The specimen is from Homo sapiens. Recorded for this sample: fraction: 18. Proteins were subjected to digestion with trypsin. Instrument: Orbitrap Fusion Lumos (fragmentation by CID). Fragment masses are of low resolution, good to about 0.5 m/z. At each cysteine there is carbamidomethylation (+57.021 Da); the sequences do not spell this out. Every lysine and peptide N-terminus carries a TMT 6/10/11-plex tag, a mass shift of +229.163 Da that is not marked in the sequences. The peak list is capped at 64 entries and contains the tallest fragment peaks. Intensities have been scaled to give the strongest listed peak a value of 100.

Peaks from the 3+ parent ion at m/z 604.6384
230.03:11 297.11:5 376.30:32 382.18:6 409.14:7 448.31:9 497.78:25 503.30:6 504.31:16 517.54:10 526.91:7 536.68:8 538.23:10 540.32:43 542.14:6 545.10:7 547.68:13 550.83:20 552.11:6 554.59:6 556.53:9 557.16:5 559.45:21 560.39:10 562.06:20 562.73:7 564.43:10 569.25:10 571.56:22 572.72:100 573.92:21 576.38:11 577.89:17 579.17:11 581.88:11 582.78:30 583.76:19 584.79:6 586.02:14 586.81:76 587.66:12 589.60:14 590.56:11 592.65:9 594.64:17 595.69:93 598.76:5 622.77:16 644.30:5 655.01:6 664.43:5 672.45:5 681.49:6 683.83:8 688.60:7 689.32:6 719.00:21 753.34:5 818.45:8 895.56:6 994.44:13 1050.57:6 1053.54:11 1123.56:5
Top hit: EM(ox)M(ox)NQVEGQQK
Estimated probability: 0.90
Chemical formula: C68[13C]8H128N18[15N]2O26S2
Error: -1.4 ppm
Matched intensity: 15%
Protein match: Oxysterol-binding protein-related protein 10 (OSBPL10, Q9BXB5)
Location: 243-253
Taxon: Homo sapiens
Neutral mass: 1810.893 Da
Order not fixed by the main ion series: E1-Q5, G8-Q9
Identified fragments: 376.30 -> y1 | 448.31 -> b5^2 | 497.78 -> b6^2 | 504.31 -> y2 | 581.88 -> b8-H2O^2 | 598.76 -> p-H2O^3 | 655.01 -> b9^2 | 672.45 -> y4-NH3 | 689.32 -> y4 | 818.45 -> y5 | 895.56 -> b5 | 994.44 -> b6 | 1123.56 -> b7